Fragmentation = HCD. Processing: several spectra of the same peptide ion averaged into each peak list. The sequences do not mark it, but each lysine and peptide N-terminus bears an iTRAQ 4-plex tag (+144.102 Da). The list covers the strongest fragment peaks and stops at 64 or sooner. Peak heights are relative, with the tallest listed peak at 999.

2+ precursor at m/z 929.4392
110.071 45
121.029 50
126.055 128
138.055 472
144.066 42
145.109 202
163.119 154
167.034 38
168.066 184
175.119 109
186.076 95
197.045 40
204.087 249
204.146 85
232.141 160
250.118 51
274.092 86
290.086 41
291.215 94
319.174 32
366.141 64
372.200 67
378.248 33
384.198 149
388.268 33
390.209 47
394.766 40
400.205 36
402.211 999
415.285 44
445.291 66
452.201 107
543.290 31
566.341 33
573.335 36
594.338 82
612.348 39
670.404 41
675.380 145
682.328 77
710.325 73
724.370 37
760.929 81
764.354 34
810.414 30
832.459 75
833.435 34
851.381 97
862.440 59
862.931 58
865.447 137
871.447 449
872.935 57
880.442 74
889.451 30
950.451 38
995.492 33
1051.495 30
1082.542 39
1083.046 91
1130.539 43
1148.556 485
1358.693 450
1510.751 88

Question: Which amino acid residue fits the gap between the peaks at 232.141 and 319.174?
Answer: Taking the difference yields 87.033, in agreement with serine (S), residue mass 87.032.

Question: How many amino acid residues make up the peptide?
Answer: 16 residues long.

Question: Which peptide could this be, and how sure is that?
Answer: SST[Phospho]PLPTVSSSAENTR
Confidence: 98%

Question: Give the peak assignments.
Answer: 175.119 = y1 +R, 390.209 = y3 +NT, 764.354 = y7, 851.381 = y8 +S, 950.451 = y9 +V, 1051.495 = y10 +T, 1148.556 = y11 +P, 1358.693 = y13 +PL, 232.141 = b1 +S, 319.174 = b2 +S, 710.325 = b5 +T[Phospho]PL, 372.200 = y3-H2O, 1130.539 = y11-H2O, 402.211 = b3-H3PO4, 612.348 = b5-H3PO4, 204.146 = a1, 682.328 = a5, 145.109 = whole tag

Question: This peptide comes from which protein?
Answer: Lamina-associated polypeptide 2, isoforms alpha/zeta (Tmpo, Q61033), residues 157 to 172.

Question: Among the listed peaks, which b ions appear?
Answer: b1, b2 and b5.

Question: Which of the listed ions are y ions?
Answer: y1, y3, y7, y8, y9, y10, y11 and y13.